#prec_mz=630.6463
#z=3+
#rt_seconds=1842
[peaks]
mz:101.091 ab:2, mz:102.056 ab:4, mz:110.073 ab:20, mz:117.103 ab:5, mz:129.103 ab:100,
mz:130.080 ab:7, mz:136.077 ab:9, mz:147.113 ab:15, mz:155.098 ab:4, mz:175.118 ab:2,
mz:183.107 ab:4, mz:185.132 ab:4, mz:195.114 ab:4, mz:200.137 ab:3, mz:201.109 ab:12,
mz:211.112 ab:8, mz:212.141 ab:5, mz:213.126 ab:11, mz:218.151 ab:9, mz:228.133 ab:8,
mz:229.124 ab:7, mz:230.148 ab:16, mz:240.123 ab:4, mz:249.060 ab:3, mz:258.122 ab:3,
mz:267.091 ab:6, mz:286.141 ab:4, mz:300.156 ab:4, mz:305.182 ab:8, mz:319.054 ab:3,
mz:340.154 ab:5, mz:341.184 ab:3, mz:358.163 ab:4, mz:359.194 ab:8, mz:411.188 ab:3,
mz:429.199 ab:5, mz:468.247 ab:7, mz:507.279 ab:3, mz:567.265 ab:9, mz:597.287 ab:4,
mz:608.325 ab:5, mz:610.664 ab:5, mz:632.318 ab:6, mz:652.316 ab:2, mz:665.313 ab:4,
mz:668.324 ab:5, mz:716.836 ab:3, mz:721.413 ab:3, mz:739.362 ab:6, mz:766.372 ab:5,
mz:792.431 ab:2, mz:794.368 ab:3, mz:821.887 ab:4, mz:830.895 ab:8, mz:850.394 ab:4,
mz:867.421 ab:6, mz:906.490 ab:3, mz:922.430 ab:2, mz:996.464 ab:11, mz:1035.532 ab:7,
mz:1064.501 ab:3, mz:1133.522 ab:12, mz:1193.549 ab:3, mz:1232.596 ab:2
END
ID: TKEVEAVHEQAAEYSAK
Probability correct: 0.99
Not ruled out: -
Modifications: none | Chemical formula: C81H128N22O30 | Backbone bonds with an ion: 15 of 16 | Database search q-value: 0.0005 | Order not shown by the fragments: T1-K2
Peak annotations:
* 129.103 = y1-H2O+
* 110.073 = immonium H
* 230.148 = b2+
* 147.113 = y1+
* 1133.522 = y10+
* 213.126 = b2-NH3+
* 996.464 = y9+
* 136.077 = immonium Y
* 218.151 = y2+
* 567.265 = y10++
* 305.182 = y3+
* 830.895 = y15++
* 359.194 = b3+
* 468.247 = y4+
* 867.421 = y8+
* 739.362 = y7+
* 429.199 = EVEA internal
* 212.141 = b2-H2O+
* 766.372 = y14++
* 668.324 = y6+
* 102.056 = immonium E
* 597.287 = y5+
* 300.156 = VEA internal
* 850.394 = y8-NH3+
* 358.163 = EVE internal
* 821.887 = y15-H2O++
* 716.836 = y13++
* 341.184 = b3-H2O+
* 1232.596 = y11+
* 652.316 = y12++

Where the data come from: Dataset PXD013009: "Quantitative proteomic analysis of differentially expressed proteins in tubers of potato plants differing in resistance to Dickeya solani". Species sampled: Solanum tuberosum. The sample: material: tuber tissue. The digestion used trypsin. Which instrument? Q Exactive.